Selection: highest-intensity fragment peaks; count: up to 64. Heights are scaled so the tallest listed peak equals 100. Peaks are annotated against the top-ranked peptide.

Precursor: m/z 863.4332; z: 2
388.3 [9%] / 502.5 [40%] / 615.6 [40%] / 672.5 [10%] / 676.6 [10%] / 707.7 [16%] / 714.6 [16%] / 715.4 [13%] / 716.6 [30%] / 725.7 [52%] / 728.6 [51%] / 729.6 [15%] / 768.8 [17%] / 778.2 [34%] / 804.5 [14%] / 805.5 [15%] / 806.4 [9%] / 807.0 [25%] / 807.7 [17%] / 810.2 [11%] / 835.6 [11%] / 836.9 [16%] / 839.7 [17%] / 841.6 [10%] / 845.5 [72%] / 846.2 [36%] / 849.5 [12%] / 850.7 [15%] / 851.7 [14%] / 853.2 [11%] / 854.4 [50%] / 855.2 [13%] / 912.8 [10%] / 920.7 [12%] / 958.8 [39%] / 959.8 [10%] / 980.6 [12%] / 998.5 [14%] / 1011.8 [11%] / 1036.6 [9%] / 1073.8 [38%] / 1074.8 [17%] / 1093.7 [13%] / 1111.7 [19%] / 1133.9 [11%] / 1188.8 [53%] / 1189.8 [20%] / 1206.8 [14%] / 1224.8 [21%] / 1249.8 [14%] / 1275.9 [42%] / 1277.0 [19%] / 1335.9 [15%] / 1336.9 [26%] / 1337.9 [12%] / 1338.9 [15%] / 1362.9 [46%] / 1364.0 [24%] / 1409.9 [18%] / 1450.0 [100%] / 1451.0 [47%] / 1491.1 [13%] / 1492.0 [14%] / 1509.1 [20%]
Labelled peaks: 502.5 [y5]; 615.6 [y6]; 728.6 [y7]; 958.8 [y9]; 1073.8 [y10]; 1188.8 [y11]; 1275.9 [y12]; 1362.9 [y13]; 1450.0 [y14]; 725.7 [y14 2+]; 807.0 [y15 2+]; 998.5 [b9]; 1111.7 [b10]; 1224.8 [b11]; 1338.9 [b12]; 1409.9 [b13]; 1509.1 [b14]; 839.7 [y8-H2O]; 980.6 [b9-H2O]; 1093.7 [b10-H2O]; 1206.8 [b11-H2O]; 1492.0 [b14-NH3]; 841.6 [a8]; 854.4 [p-H2O 2+]; 729.6 [y7 iso1]; 959.8 [y9 iso1]; 1074.8 [y10 iso1]; 1189.8 [y11 iso1]; 1277.0 [y12 iso1]; 1364.0 [y13 iso1]; 1451.0 [y14 iso1]
Top candidate: IYSSSDDTELLNAVAK
How sure: very strong
Other candidates: none found
Modified residues: none | Theoretical neutral mass: 1724.8469 Da | Error: +2.9 ppm | Explained intensity: 62% | Bonds covered: 13 of 15 | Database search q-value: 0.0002 | Measured neutral mass: 1724.852 Da

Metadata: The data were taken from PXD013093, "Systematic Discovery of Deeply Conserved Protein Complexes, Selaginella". The specimen is from Selaginella moellendorffii. The digesting enzyme was trypsin. MS used: Orbitrap Fusion Lumos. Fragments were measured at unit resolution, so match them within 0.5 m/z.